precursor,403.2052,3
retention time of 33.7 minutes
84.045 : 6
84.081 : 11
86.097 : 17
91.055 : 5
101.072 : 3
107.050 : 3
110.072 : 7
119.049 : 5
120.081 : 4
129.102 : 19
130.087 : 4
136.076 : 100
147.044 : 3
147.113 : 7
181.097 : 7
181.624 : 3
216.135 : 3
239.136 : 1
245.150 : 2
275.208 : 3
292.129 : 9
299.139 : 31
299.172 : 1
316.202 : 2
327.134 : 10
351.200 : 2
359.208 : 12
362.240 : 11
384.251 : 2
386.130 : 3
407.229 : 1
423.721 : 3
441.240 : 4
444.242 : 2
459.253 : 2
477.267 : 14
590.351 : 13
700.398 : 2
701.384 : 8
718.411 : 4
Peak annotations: 84.045 imm(Q-17), 84.081 imm(K-17), 86.097 imm(L/I), 101.072 imm(Q), 129.102 y1-18, 130.087 y1-17, 136.076 imm(Y), 147.113 y1, 181.624 y3(2+), 216.135 int SK, 239.136 y4(2+), 275.208 y2, 292.129 int YQ, 299.139 a2, 327.134 b2, 362.240 y3, 441.240 y7(2+), 444.242 int LN[+0.9840]SK, 459.253 y4-18, 477.267 y4, 590.351 y5, 700.398 y6-18, 701.384 y6-17, 718.411 y6
Proposed peptide: YYYQLN[+0.9840]SKK
ID confidence: 0.99
Mods: deamidation on N6 | Formula: C57H82N12O17 | Calculated mass: 1206.5921 Da | Precursor error: +1.4 ppm | Share of listed intensity explained: 82% | Backbone bonds with an ion: 7 of 8

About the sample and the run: Taxon: Homo sapiens. Recorded for this sample: strain: U2OS; extract: His10-SUMO-2 conjugate purification (denaturing). Proteins were subjected to digestion with trypsin. Acquired with HCD fragmentation.